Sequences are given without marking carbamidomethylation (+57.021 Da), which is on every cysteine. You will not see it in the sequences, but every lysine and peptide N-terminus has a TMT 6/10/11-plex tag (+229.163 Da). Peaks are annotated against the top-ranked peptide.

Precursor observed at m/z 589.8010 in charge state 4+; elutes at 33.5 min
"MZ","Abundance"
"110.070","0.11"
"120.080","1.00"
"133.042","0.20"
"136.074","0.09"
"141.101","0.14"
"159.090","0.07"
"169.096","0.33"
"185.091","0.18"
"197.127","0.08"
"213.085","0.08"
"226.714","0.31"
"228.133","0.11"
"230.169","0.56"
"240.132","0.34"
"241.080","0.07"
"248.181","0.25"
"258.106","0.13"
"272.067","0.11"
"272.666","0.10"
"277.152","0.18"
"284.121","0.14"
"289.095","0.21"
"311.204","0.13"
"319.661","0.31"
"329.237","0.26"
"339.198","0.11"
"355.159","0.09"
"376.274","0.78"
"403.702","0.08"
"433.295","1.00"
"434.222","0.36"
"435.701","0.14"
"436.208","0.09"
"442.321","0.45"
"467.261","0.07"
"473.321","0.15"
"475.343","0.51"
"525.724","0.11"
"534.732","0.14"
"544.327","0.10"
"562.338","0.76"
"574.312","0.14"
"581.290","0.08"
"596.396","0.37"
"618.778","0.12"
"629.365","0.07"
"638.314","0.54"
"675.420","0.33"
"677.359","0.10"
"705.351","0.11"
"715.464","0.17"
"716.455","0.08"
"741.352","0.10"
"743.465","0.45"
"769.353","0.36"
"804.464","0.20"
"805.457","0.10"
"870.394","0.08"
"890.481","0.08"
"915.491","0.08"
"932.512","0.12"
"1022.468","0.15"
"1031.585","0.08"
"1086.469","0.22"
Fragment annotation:
y1+ +K 376.274
y2+ +G 433.295
y3+ +E 562.338
y4+ +L 675.420
y5+ +E 804.464
y6+ +Q 932.512
y7+ +V 1031.585
b2+ +GM[Oxidation] 434.222
b3+ +F 581.290
b4+ +G 638.314
b5+ +M 769.353
b6+ +T 870.394
b8+ +TD 1086.469
y3-H2O+ 544.327
y3-H2O++ 272.666
y6-NH3+ 915.491
b4-CH4SO+ 574.312
b5-CH4SO+ 705.351
b8-CH4SO+ 1022.468
a5+ 741.352
int PA-CO 141.101
int PA 169.096
int DP-CO 185.091
int DP 213.085
int VQ 228.133
int PAA 240.132
int QE 258.106
int DPA 284.121
int PAAV 339.198
int DPAA 355.159
int PAAVQ 467.261
F immonium 120.080
cleaved tag 230.169
y5+ iso1 805.457
Top hit: GM[Oxidation]FGMTTDPAAVQELEGK
Confidence in the match: 99%
Elemental formula: C96[13C]8H168N22[15N]2O33S2
Mass error: -4.5 ppm
Bond coverage: 13 of 17
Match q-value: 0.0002
Precursor neutral mass: 2355.175 Da
Residues whose order the peaks leave open: G1-M2, T7-D8, P9-A11

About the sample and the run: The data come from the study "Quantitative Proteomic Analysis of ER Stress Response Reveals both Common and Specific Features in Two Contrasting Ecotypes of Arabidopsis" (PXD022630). Sample from Arabidopsis thaliana. The study compares the proteome response to endoplasmic reticulum stress, induced by tunicamycin, in seedlings of two Arabidopsis ecotypes (Col and Ler) differing in stress sensitivity, with a bzip28 bzip60 double mutant in the Col background as a further control. Untreated and treated seedlings were analysed in three biological replicates using TMT isobaric labelling, so each run holds a mix of conditions. Recorded for this sample: material: whole seedlings. The sample was digested using trypsin. Instrument and fragmentation method: Q Exactive, HCD.